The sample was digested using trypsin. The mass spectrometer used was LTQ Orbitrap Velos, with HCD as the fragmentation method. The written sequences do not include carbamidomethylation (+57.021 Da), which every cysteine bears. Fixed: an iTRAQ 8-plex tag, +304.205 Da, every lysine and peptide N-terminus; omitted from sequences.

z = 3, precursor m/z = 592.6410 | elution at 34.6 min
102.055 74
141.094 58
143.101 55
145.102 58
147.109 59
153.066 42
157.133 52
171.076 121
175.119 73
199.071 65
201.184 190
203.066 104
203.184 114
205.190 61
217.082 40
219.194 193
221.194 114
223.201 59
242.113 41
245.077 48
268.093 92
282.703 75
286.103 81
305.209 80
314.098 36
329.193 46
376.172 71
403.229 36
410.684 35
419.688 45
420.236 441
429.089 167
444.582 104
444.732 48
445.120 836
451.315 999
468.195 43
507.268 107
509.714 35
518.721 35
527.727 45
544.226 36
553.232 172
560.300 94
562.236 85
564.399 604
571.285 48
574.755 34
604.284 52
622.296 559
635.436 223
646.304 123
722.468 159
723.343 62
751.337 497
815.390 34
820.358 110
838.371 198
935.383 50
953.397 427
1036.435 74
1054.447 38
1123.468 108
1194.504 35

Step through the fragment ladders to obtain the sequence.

Precursor neutral mass is 1774.901 Da (m/z 592.6410, charge state 3+).

Starting from water plus a proton (19.018), the y series reads from the C-terminus:
y1 451.315: +432.297 = K(+304.21)
y2 564.399: +113.084 = L/I
y3 635.436: +71.037 = A
y4 722.468: +87.032 = S
MH+ exceeds the last y ion by 1053.44, corresponding to a gap that this step does not resolve

Take a proton (1.007) as the start and read the b series from the N-terminus:
b1 420.236: +419.229 = D with the terminal +304.21
b2 507.268: +87.032 = S
b3 622.296: +115.028 = D
b4 751.337: +129.041 = E
b5 838.371: +87.034 = S
b6 953.397: +115.026 = D
b7 1054.447: +101.050 = T

For the matched peptide, DSDESDTSALK, the calculated mass is 1774.905 Da. Telling L from I takes more than these masses.

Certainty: near certain, 99%
Fragment annotation:
| m/z | ion |
|---|---|
| 102.055 | imm(E) |
| 199.071 | int(ES-H2O) |
| 203.066 | int(SD) |
| 217.082 | int(ES) |
| 245.077 | int(DE) |
| 282.703 | y2++ |
| 305.209 | cleaved tag |
| 420.236 | b1 |
| 451.315 | y1 |
| 507.268 | b2 |
| 564.399 | y2 |
| 604.284 | b3-H2O |
| 622.296 | b3 |
| 635.436 | y3 |
| 722.468 | y4 |
| 723.343 | a4 |
| 751.337 | b4 |
| 820.358 | b5-H2O |
| 838.371 | b5 |
| 935.383 | b6-H2O |
| 953.397 | b6 |
| 1036.435 | b7-H2O |
| 1054.447 | b7 |
| 1123.468 | b8-H2O |
| 1194.504 | b9-H2O |